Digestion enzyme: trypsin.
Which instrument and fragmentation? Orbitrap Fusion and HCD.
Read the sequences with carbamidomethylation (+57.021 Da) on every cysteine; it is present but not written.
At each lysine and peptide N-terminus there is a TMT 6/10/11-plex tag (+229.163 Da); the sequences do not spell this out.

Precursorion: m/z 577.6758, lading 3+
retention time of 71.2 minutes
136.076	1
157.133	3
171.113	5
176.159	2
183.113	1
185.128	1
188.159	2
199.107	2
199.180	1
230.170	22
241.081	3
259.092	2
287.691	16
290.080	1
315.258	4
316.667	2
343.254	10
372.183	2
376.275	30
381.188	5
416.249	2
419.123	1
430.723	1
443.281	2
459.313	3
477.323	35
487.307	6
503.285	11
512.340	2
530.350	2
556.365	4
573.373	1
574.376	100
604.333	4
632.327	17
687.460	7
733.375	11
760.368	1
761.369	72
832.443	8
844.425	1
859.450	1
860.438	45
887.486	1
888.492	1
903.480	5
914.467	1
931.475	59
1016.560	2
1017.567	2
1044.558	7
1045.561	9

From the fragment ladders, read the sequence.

The precursor, m/z 577.6758 with charge state 3+, has neutral mass 1730.006 Da.

y series, read from the C-terminus, starting from water plus a proton (19.018):
y1 376.275: +357.257 = K(+229.16)
y2 477.323: +101.048 = T
y3 574.376: +97.053 = P
y4 687.460: +113.084 = L/I
What is left from the last y ion to MH+: 1043.55 = an unassigned stretch

The b series goes from the N-terminus, and its starting value is a proton (1.007):
b1 343.254: +342.247 = L/I with the terminal +229.16
b2 503.285: +160.031 = C(+57.02)
b3 632.327: +129.042 = E
b4 761.369: +129.042 = E
b5 860.438: +99.069 = V
b6 931.475: +71.037 = A
b7 1044.558: +113.083 = L/I

Matched peptide: ICEEVAIIPTK. Calculated mass: 1730.005 Da. These steps cannot tell L from I.

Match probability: 0.99
Fragment ions: 157.133 = internal-AI-CO; 171.113 = internal-VA; 185.128 = internal-AI; 199.107 = internal-PT; 230.170 = whole tag; 241.081 = internal-EE-H2O; 259.092 = internal-EE; 287.691 = y3²⁺; 290.080 = internal-CE; 315.258 = a1; 343.254 = b1; 376.275 = y1; 419.123 = internal-CEE; 459.313 = y2-H2O; 477.323 = y2; 503.285 = b2; 556.365 = y3-H2O; 574.376 = y3; 604.333 = a3; 632.327 = b3; 687.460 = y4; 733.375 = a4; 761.369 = b4; 832.443 = a5; 860.438 = b5; 903.480 = a6; 931.475 = b6; 1016.560 = a7; 1044.558 = b7